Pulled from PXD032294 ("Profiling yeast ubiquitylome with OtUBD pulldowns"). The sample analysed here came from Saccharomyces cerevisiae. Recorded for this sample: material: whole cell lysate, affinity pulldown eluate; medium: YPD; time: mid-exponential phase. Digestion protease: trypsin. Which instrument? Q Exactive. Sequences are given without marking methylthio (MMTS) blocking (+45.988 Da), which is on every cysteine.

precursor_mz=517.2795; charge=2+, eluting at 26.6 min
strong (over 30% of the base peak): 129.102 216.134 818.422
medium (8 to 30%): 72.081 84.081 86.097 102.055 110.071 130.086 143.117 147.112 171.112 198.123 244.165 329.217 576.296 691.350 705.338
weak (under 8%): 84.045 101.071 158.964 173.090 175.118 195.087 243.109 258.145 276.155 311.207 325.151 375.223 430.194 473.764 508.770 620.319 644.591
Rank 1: SKIESNVEK, 0.99
Calculated mass: 1032.5451 Da; Precursor mass error: -0.7 ppm; Matched intensity: 81%; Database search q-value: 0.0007; Source protein: Oxysterol-binding protein homolog 2 (OSH2, Q12451); Protein's organism: Saccharomyces cerevisiae; Precursor neutral mass: 1032.544 Da; Order taken from the database: S5-N6
Ions assigned: 129.102 is y1-H2O, 818.422 is y7, 216.134 is b2, 705.338 is y6, 84.081 is K-NH3 immonium, 72.081 is V immonium, 147.112 is y1, 576.296 is y5, 102.055 is E immonium, 329.217 is b3, 86.097 is L/I immonium, 130.086 is y1-NH3, 198.123 is b2-H2O, 276.155 is y2, 84.045 is E-H2O immonium, 258.145 is y2-H2O, 430.194 is int ESNV, 508.770 is precursor-NH3(2+), 311.207 is b3-H2O, 375.223 is y3, 473.764 is y8(2+)